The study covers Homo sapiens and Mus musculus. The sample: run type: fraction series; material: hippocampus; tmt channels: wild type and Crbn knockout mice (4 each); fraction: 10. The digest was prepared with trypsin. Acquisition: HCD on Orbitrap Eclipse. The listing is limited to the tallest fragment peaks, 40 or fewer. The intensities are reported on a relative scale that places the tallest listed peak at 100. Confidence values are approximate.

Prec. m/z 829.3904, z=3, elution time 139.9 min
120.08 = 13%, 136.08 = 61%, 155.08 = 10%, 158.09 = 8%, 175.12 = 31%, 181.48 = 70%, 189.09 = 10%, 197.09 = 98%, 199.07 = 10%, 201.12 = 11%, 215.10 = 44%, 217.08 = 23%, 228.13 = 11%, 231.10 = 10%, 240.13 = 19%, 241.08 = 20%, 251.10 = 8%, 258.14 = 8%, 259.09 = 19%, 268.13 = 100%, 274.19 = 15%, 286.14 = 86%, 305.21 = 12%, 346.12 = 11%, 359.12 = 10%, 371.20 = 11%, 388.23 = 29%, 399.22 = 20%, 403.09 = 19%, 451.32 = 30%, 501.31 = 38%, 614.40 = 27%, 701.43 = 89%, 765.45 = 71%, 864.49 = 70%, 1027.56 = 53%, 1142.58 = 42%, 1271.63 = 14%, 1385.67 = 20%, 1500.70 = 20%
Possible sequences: {"[+42.0106]-ATALSEEELDNEDYYSLLNVR": "confident"}
Modified residues: acetylation on the N-terminus | Formula: C107H164N26O42 | Monoisotopic mass: 2485.1496 Da | Precursor error: -0.1 ppm | Share of listed intensity explained: 81% | Bond coverage: 15 of 20 | Neutral mass: 2485.149 Da | Stretches of unproven order: A1-T2, S5-L9
Explained peaks:
268.13	b3-18
197.09	b2-18
701.43	y6
286.14	b3
864.49	y7
136.08	Imm-Y
1027.56	y8
215.10	b2
1142.58	y9
501.31	y4
175.12	y1
388.23	y3
614.40	y5
217.08	internal SE
399.22	b4
1500.70	y12
1385.67	y11
241.08	internal EE-18
259.09	internal EE
274.19	y2
1271.63	y10
201.12	internal LS
371.20	y3-17
228.13	internal LN
346.12	internal SEE
359.12	internal DNE
231.10	internal EE-28
199.07	internal SE-18
189.09	internal SE-28
258.14	a3
251.10	internal YS
158.09	y1-17